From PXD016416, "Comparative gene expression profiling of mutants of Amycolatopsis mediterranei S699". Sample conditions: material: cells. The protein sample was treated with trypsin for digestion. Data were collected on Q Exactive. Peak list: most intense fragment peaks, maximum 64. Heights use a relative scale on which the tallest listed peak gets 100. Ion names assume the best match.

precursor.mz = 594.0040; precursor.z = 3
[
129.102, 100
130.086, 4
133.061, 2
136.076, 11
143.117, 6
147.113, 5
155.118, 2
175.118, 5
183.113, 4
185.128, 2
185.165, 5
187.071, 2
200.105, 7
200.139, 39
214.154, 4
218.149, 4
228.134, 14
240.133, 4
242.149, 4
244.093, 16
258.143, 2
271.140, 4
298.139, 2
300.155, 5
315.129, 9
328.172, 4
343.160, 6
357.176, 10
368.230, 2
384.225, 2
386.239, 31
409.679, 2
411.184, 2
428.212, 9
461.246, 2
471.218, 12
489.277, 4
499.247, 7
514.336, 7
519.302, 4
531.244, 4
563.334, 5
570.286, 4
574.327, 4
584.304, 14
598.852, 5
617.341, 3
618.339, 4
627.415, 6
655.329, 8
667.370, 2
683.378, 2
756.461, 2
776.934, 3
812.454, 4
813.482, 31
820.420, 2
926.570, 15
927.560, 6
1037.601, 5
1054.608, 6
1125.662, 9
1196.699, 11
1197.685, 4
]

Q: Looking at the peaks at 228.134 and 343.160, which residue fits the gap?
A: That is a gap of 115.026, so it matches aspartate (D) (residue mass 115.027).

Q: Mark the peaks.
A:
mz,ion
147.113,y1
218.149,y2
386.239,y4
514.336,y5
627.415,y6
756.461,y7
813.482,y8
926.570,y9
1125.662,y11
563.334,y11^2
1196.699,y12
598.852,y12^2
776.934,y15^2
812.454,y16^2
228.134,b2
343.160,b3
471.218,b4
584.304,b5
130.086,y1-NH3
368.230,y4-H2O
1037.601,y10-NH3
519.302,y10-NH3^2
129.102,a1
200.139,a2
185.128,internal-LA
187.071,internal-AD
200.105,internal-AQ
214.154,internal-QL-CO
240.133,internal-PAA
242.149,internal-QL
244.093,internal-DQ
271.140,internal-AAQ
300.155,internal-LGE
315.129,internal-ADQ
357.176,internal-DQL
384.225,internal-QLAA
428.212,internal-ADQL

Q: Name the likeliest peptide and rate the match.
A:
  [Carbamidomethyl]-VADQLAAQLGELKPAAK - 0.85

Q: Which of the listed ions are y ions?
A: y1, y2, y4, y5, y6, y7, y8, y9, y11, y12, y15 and y16.

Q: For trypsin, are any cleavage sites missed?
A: None.